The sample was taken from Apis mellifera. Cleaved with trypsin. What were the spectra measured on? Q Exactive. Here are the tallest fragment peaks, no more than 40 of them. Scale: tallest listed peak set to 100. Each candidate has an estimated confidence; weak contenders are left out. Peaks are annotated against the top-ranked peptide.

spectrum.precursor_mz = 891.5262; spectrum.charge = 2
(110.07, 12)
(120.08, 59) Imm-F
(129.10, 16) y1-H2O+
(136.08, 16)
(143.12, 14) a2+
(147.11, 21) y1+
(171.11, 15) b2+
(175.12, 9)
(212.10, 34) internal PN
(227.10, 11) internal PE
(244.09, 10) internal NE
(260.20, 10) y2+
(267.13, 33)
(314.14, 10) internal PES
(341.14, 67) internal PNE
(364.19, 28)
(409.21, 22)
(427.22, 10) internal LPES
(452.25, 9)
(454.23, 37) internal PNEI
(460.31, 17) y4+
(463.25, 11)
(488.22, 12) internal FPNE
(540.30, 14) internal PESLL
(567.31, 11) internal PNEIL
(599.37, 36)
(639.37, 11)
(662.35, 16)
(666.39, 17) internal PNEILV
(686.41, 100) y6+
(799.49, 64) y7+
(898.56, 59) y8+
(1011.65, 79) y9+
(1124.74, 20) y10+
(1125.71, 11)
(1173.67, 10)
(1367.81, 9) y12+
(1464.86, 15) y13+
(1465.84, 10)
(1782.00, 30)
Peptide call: AVFPNEILVLPESLLK (0.99)
Formula: C85H140N18O23
Monoisotopic mass: 1781.0339 Da
Bond coverage: 11 of 15
Organism: Apis mellifera